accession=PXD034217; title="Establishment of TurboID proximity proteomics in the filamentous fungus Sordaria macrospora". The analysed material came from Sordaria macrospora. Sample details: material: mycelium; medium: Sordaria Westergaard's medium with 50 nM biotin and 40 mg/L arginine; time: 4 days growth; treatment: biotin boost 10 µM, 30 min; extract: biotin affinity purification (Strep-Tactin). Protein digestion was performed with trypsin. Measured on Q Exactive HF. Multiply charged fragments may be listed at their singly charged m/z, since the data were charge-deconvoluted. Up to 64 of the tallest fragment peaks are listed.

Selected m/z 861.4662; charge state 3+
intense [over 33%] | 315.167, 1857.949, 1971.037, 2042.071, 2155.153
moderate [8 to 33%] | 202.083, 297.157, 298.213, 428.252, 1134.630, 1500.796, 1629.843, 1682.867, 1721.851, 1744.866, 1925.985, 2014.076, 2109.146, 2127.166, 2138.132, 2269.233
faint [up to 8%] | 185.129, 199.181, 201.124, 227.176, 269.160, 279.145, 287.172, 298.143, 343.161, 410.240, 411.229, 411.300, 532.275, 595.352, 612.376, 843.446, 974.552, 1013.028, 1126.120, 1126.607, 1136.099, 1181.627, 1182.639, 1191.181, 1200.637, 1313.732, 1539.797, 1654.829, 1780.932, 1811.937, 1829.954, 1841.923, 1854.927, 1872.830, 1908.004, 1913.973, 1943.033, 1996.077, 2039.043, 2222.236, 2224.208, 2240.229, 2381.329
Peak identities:
  185.129 int(LA)
  199.181 int(LI-CO)
  201.124 int(SL)
  202.083 b2
  227.176 int(LI)
  287.172 a3
  297.157 b3-H2O
  298.143 b3-NH3
  298.213 int(ILA)
  315.167 b3
  410.240 b4-H2O
  411.229 b4-NH3
  411.300 int(LILA)
  428.252 b4
  532.275 y5
  595.352 b6-NH3
  612.376 b6
  1013.028 y18-NH3++
  1126.120 y20-NH3++
  1134.630 y20++
  1181.627 y11
  1182.639 y11 isotope
  1500.796 y13
  1629.843 y14
  1744.866 y15
  1857.949 y16
  1971.037 y17
  2042.071 y18
  2138.132 y19-NH3
  2155.153 y19
  2381.329 y21
Proposed peptide: NSLILAILDEYRPNKPNVGNVS(+27.99)K (confidence 85%)
Calculated mass: 2581.3864 Da
Explained intensity: 70%
Residues the ladder does not order: N1-S2, Y11-R12, P13-V18, G19-K23